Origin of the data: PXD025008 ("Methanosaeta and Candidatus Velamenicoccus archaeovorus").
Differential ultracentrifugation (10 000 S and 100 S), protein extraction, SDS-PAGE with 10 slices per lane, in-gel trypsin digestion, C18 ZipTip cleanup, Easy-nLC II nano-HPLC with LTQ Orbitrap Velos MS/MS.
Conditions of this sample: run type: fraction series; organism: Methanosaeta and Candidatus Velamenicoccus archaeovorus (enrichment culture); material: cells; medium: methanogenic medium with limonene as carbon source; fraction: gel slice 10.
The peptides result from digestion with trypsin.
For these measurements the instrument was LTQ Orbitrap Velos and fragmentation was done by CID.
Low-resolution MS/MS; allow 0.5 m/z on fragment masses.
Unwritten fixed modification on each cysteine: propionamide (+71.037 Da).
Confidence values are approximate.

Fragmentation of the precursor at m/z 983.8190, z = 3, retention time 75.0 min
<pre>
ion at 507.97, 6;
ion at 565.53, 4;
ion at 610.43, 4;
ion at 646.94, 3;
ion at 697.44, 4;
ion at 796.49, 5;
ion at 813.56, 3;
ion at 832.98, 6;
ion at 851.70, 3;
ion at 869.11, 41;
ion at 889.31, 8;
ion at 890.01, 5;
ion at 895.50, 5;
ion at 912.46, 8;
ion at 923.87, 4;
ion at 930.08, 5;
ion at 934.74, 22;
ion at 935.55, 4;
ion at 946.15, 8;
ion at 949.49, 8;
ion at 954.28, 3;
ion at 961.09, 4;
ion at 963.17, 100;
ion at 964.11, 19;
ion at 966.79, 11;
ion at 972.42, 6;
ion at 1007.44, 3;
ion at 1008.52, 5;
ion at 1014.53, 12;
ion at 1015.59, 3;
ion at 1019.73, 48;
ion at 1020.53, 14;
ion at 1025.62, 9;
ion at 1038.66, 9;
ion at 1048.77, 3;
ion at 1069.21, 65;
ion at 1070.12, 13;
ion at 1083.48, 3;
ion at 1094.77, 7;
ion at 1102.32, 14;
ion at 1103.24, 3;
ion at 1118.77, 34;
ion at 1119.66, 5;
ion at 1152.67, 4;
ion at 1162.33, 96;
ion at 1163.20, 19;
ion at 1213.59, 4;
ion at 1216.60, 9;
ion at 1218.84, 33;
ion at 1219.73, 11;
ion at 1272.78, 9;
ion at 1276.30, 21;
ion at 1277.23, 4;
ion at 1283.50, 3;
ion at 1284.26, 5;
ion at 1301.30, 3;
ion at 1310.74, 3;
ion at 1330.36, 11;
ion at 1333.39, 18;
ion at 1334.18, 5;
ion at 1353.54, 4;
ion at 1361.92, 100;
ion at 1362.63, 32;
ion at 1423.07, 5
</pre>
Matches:
  NIGNDISVVIGMPSLFYDPENVDERR (confidence 99%)
Modifications: none; Elemental formula: C128H201N35O43S; Matched intensity: 67%; Bond coverage: 14 of 25; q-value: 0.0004
Assigned peaks: {"1014.53": "y8", "869.11": "y14++", "934.74": "y15++ +M", "963.17": "y16++ +G", "1019.73": "y17++ +I", "1069.21": "y18++ +V", "1118.77": "y19++ +V", "1162.33": "y20++ +S", "1218.84": "y21++ +I", "1276.30": "y22++ +D", "1333.39": "y23++ +N", "1361.92": "y24++ +G", "946.15": "y25+++ +I", "813.56": "b8", "912.46": "b9 +V", "1025.62": "b10 +I", "1213.59": "b12 +GM", "1310.74": "b13 +P", "895.50": "b9-NH3", "1015.59": "y8 13C"}